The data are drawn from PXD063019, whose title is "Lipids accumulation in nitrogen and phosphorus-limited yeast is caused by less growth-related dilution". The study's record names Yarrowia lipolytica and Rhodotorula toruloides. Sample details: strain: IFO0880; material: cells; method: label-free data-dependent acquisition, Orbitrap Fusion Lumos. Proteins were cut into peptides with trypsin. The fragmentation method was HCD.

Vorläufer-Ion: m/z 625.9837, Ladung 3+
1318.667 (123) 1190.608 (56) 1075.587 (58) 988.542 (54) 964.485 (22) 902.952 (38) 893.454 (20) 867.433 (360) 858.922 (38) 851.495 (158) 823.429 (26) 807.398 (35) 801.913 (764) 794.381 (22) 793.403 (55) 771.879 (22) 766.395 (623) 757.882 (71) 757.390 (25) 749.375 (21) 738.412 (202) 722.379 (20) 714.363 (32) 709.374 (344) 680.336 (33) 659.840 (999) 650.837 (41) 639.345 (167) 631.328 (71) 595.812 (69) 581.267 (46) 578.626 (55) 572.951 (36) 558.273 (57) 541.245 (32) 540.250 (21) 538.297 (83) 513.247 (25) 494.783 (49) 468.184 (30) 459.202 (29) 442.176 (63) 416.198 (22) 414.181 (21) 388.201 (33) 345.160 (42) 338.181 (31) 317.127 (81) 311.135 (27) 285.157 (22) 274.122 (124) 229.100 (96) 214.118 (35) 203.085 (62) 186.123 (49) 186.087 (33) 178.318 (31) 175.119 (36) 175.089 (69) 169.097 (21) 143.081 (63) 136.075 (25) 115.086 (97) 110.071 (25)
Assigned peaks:
| m/z | ion |
|---|---|
| 175.12 | y1 +R |
| 338.18 | y2 +Y |
| 639.35 | y5 +STL |
| 738.41 | y6 +V |
| 851.50 | y7 +L |
| 494.78 | y8^2+ +H |
| 1075.59 | y9 +S |
| 538.30 | y9^2+ |
| 1190.61 | y10 +D |
| 595.81 | y10^2+ |
| 631.33 | y11^2+ +A |
| 1318.67 | y12 +G |
| 659.84 | y12^2+ |
| 709.37 | y13^2+ +V |
| 766.40 | y14^2+ +N |
| 801.91 | y15^2+ +A |
| 867.43 | y16^2+ +M |
| 578.63 | y16^3+ |
| 902.95 | y17^2+ +A |
| 143.08 | b2 +AA |
| 274.12 | b3 +M |
| 345.16 | b4 +A |
| 459.20 | b5 +N |
| 558.27 | b6 +V |
| 650.84 | y12-18^2+ |
| 757.39 | y14-18^2+ |
| 757.88 | y14-17^2+ |
| 793.40 | y15-17^2+ |
| 858.92 | y16-17^2+ |
| 442.18 | b5-17 |
| 541.25 | b6-17 |
| 115.09 | a2 |
| 175.09 | int(AM-28) |
| 186.09 | int(AN) |
| 186.12 | int(NV-28) |
| 203.09 | int(AM) |
| 214.12 | int(NV) |
| 285.16 | int(ANV) |
| 317.13 | int(MAN) |
| 416.20 | int(MANV) |
| 110.07 | imm(H) |
| 136.08 | imm(Y) |
First choice: AAMANVGADSHLVSTLYR
Estimated confidence: near certain, 99%
Modified residues: none; Calculated mass: 1874.9309 Da; Explained intensity: 89%; Cleavages seen: 15 of 17; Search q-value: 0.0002; Order taken from the database: S14-L16